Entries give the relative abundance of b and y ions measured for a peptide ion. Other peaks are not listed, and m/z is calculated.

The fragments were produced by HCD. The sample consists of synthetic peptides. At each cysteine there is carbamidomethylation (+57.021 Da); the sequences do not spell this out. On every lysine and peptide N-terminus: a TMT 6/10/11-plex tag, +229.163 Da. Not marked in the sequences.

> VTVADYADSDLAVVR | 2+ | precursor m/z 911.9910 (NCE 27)
175.119	41	y1
274.187	8	y2
329.239	93	b1
373.256	5	y3
430.286	42	b2
444.293	6	y4
529.355	44	b3
557.377	100	y5
600.392	23	b4
672.404	3	y6
715.419	75	b5
759.436	53	y7
874.463	6	y8
878.482	12	b6
945.500	7	y9
949.519	6	b7
1064.546	22	b8
1108.563	26	y10
1223.590	7	y11
1266.605	19	b10
1294.627	11	y12
1379.689	2	b11
1393.696	5	y13
1450.726	2	b12
1494.743	10	y14
1549.795	2	b13
1648.863	1	b14

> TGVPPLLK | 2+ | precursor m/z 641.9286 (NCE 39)
331.218	16	b1
350.252	7	y4++
376.276	37	y1
388.239	69	b2
398.778	20	y5++
487.308	82	b3
489.360	24	y2
584.361	4	b4
602.444	11	y3
699.497	33	y4
794.497	4	b6
796.549	100	y5
895.618	1	y6
907.581	2	b7
952.639	3	y7

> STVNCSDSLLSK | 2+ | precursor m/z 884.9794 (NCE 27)
317.202	30	b1
376.276	44	y1
418.250	37	b2
463.308	75	y2
517.318	58	b3
576.392	36	y3
631.361	24	b4
689.476	14	y4
776.508	100	y5
791.392	14	b5
878.424	8	b6
891.535	13	y6
978.567	13	y7
993.451	85	b7
1080.483	15	b8
1138.598	10	y8
1193.567	15	b9
1252.641	25	y9
1306.651	20	b10
1351.709	9	y10
1393.683	6	b11
1452.757	8	y11

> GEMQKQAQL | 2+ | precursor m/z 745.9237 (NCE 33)
260.160	2	y2
287.192	4	b1
416.234	16	b2
516.799	19	b5++
547.275	8	b3
580.829	50	b6++
616.347	59	b7++
675.333	9	b4
680.376	100	b8++
816.514	9	y5
944.573	5	y6
1032.591	4	b5
1075.613	9	y7
1160.650	3	b6
1204.656	3	y8
1231.687	3	b7

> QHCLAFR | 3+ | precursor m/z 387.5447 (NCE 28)
120.081	4	Imm-F
175.119	21	y1
248.147	37	b2++
322.187	19	y2
328.163	62	b3++
333.673	18	y5++
358.229	58	b1
384.705	16	b4++
393.224	100	y3
402.203	11	y6++
420.223	9	b5++
495.288	71	b2
506.309	79	y4
655.318	5	b3
666.339	52	y5
803.398	2	y6

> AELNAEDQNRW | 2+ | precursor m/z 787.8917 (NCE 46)
205.097	3	y1
301.207	49	b1
361.198	8	y2
430.250	100	b2
475.241	5	y3
543.334	36	b3
603.300	28	y4
657.377	58	b4
718.327	4	y5
728.414	15	b5
847.369	2	y6
857.457	5	b6
918.406	2	y7
972.484	11	b7
1032.449	1	y8
1145.533	2	y9

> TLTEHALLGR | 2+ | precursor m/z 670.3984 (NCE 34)
175.119	29	y1
232.140	11	y2
331.218	33	b1
345.224	9	y3
406.229	67	b5++
441.748	100	b6++
444.302	18	b2
458.309	9	y4
498.290	48	b7++
529.346	10	y5
545.350	12	b3
554.832	15	b8++
583.343	5	b9++
666.405	43	y6
674.392	45	b4
795.447	11	y7
811.451	15	b5
882.488	17	b6
896.495	18	y8
995.572	11	b7
1009.579	21	y9
1108.656	4	b8
1165.678	10	b9

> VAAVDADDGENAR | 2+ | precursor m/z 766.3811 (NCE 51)
175.119	100	y1
246.156	26	y2
329.239	99	b1
360.199	29	y3
400.276	98	b2
471.313	80	b3
489.242	3	y4
546.263	65	y5
570.381	19	b4
661.290	17	y6
685.408	41	b5
756.445	2	b6
776.317	1	y7
847.354	6	y8
871.472	3	b7
986.499	2	b8

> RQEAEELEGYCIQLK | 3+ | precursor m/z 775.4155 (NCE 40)
193.639	2	b1++
322.190	11	b3++
357.708	3	b4++
376.276	100	y1
386.271	9	b1
422.230	21	b5++
486.751	47	b6++
489.360	50	y2
514.330	2	b2
543.293	13	b7++
607.814	17	b8++
617.418	38	y3
636.325	21	b9++
643.372	8	b3
714.410	3	b4
717.857	3	b10++
730.502	14	y4
797.872	2	b11++
843.452	11	b5
890.533	6	y5
972.495	21	b6
1085.579	5	b7
1110.618	5	y7
1214.621	4	b8
1271.643	10	b9
1434.706	3	b10

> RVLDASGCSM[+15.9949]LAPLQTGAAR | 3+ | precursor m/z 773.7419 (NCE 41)
175.119	35	y1
193.639	2	b1++
243.174	1	b2++
246.156	4	y2
299.716	3	b3++
317.193	4	y3
357.229	44	b4++
374.215	12	y4
386.271	7	b1
392.748	3	b5++
407.233	5	y8++
436.264	5	b6++
464.774	11	b7++
475.262	19	y5
485.340	2	b2
499.293	15	y10++
544.790	40	b8++
588.306	51	b9++
598.424	5	b3
603.321	24	y6
616.327	10	y12++
661.823	17	b10++
713.451	26	b4
716.405	15	y7
753.884	3	b12++
813.458	100	y8
871.520	3	b6
884.495	26	y9
928.541	8	b7
997.579	17	y10
1088.572	4	b8
1175.604	6	b9
1231.646	2	y12

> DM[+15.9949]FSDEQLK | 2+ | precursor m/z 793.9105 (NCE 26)
345.197	50	b1
376.276	64	y1
489.360	24	y2
492.233	12	b2
617.418	28	y3
639.301	11	b3
726.333	4	b4
746.461	100	y4
841.360	68	b5
861.488	16	y5
948.520	23	y6
970.403	17	b6
1095.588	20	y7
1098.461	16	b7
1211.545	24	b8
1242.624	20	y8

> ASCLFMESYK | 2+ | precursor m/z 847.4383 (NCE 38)
301.207	70	b1
376.276	79	y1
388.239	48	b2
539.339	42	y2
548.270	100	b3
626.371	71	y3
661.354	73	b4
755.414	37	y4
808.422	88	b5
886.454	39	y5
939.463	43	b6
1033.523	41	y6
1068.506	39	b7
1146.607	9	y7
1155.538	17	b8
1306.637	5	y8
1318.601	5	b9
1393.669	8	y9